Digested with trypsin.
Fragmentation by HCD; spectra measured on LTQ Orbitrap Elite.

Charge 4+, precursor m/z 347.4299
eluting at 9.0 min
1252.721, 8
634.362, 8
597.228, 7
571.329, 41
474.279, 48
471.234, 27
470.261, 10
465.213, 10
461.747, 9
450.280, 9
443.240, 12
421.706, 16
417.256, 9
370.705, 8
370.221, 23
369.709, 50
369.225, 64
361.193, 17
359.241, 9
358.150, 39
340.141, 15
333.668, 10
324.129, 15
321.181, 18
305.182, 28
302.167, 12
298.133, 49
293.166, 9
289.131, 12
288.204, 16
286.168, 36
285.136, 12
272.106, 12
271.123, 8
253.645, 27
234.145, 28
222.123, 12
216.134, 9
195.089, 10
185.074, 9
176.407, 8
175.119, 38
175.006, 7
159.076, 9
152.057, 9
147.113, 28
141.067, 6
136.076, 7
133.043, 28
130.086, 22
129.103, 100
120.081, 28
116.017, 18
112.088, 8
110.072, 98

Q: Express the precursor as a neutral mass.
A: (m/z − 1.00728) × 4 = 1385.690 Da.

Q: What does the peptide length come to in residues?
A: Peptide length = 12 residues.

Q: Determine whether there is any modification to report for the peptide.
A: Yes. To be listed: carbamidomethylation on C2 and carbamidomethylation on C9.

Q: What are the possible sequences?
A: {"KC[+57.0215]PVRPPSC[+57.0215]ASK": 0.99}

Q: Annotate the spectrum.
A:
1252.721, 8 none
634.362, 8 int. PVRPPS
597.228, 7 none
571.329, 41 none
474.279, 48 none
471.234, 27 none
470.261, 10 none
465.213, 10 y4
461.747, 9 b8²⁺
450.280, 9 int. PVRP
443.240, 12 none
421.706, 16 none
417.256, 9 none
370.705, 8 none
370.221, 23 none
369.709, 50 b6²⁺
369.225, 64 none
361.193, 17 b6-NH3²⁺
359.241, 9 none
358.150, 39 none
340.141, 15 none
333.668, 10 none
324.129, 15 none
321.181, 18 b5²⁺
305.182, 28 y3
302.167, 12 none
298.133, 49 none
293.166, 9 none
289.131, 12 b2
288.204, 16 none
286.168, 36 none
285.136, 12 none
272.106, 12 b2-NH3
271.123, 8 b2-H2O
253.645, 27 none
234.145, 28 y2
222.123, 12 none
216.134, 9 y2-H2O
195.089, 10 none
185.074, 9 none
176.407, 8 none
175.119, 38 none
175.006, 7 none
159.076, 9 none
152.057, 9 none
147.113, 28 y1
141.067, 6 none
136.076, 7 none
133.043, 28 imm. C(cam)
130.086, 22 y1-NH3
129.103, 100 y1-H2O
120.081, 28 none
116.017, 18 none
112.088, 8 imm. R-NH3
110.072, 98 none

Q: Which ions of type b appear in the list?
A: b2, b5, b6 and b8.

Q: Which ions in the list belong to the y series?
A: y1, y2, y3 and y4.

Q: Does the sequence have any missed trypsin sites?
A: Yes, 1: after K1.